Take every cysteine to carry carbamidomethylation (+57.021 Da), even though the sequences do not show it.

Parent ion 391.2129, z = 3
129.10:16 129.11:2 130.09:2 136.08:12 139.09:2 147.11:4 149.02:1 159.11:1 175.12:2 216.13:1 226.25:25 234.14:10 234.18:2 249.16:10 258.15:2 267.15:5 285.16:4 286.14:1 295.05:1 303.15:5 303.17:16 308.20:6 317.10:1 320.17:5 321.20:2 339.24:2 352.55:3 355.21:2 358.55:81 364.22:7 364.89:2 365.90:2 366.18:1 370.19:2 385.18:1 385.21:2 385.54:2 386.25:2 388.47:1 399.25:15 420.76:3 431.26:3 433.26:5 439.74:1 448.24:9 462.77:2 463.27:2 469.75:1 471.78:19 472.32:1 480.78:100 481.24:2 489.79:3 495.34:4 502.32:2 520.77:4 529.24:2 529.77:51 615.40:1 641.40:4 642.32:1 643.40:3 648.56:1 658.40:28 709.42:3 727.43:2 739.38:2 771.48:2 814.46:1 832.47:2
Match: LYRPLKS(+79.97)SK
Probability: 98%
Competing matches: none
Modifications: phosphorylation on S7
Calculated mass: 1170.6162 Da
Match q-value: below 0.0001
Peaks accounted for:
  147.11 y1
  234.14 y2
  529.24 y4
  642.32 y5
  739.38 y6
  370.19 y6 2+
  448.24 y7 2+
  529.77 y8 2+
  433.26 b3
  643.40 b5
  771.48 b6
  386.25 b6 2+
  469.75 b7 2+
  129.10 y1-H2O
  130.09 y1-NH3
  216.13 y2-H2O
  303.17 y3-H3PO4
  431.26 y4-H3PO4
  641.40 y6-H3PO4
  321.20 y6-H3PO4 2+
  399.25 y7-H3PO4 2+
  439.74 y7-NH3 2+
  480.78 y8-H3PO4 2+
  520.77 y8-H2O 2+
  420.76 b7-H3PO4 2+
  249.16 a2
  615.40 a5
  358.55 p-H3PO4 3+
  385.21 p-H2O 3+
  385.54 p-NH3 3+
  320.17 int YR
  339.24 int PLK
  495.34 int RPLK
  136.08 Y immonium

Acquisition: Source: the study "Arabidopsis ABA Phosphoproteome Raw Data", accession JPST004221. Organism of origin: Arabidopsis thaliana. The enzyme used for digestion was trypsin. Acquisition details: instrument Q Exactive, fragmentation HCD.